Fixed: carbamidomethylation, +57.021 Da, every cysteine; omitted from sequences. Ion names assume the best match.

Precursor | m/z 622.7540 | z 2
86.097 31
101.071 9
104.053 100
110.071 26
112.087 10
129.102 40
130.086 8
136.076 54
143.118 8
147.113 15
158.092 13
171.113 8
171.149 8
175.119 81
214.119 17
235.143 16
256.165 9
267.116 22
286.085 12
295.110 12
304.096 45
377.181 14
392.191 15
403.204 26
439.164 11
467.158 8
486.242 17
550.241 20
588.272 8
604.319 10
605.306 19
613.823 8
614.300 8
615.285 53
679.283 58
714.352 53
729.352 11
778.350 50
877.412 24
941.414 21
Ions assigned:
175.119	y1+ +R
403.204	y4+ +GGN
550.241	y5+ +M(+15.99)
679.283	y6+ +E
778.350	y7+ +V
941.414	y8+ +Y
304.096	b3+ +GDM
467.158	b4+ +Y
158.092	y1-NH3+
486.242	y5-CH4SO+
615.285	y6-CH4SO+
714.352	y7-CH4SO+
877.412	y8-CH4SO+
286.085	b3-H2O+
439.164	a4+
267.116	internal MY-CO
295.110	internal MY
104.053	immonium M
112.087	immonium R-NH3
136.076	immonium Y
Peptide candidates: {"GDMYVEM(+15.99)GGNR": "firm"}
Molecular formula: C49H77N15O19S2 | Explained intensity: 71% | Bond coverage: 6 of 10 | Observed mass: 1243.493 Da | Order taken from the database: G1-M3, G8-N10

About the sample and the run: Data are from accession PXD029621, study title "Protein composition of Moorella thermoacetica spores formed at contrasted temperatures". Biological source: Moorella thermoacetica ATCC 39073. The study asks how sporulation temperature affects the structure and protein composition of Moorella thermoacetica spores. Spores were produced at the optimal (55 °C) or low-limit (45 °C) temperature, and total spore protein extracts were compared by label-free shotgun proteomics on three biological replicates per temperature. Sample details: strain: ATCC 39073; material: spores; treatment: sporulation at 55 °C; medium: meat liver agar; extract: total spore protein extract. The protein sample was treated with trypsin for digestion. For these measurements the instrument was Exactive Plus and fragmentation was done by HCD.